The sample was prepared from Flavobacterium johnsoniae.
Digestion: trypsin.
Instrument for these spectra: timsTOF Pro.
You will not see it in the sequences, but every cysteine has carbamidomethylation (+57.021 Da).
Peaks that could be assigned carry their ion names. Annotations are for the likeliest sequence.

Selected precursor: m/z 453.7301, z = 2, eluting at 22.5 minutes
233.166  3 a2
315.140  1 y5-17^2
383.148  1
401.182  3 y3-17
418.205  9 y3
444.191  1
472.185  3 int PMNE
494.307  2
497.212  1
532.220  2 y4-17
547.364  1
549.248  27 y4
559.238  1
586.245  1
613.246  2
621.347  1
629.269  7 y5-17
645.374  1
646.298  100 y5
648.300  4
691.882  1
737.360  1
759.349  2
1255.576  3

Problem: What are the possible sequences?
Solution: FIPMNER (prob. 99%)

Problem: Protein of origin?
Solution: cytochrome-c oxidase (BKM63_13610, A0A1J7CJ12), residues 699 to 705 (shared; other genes: 1).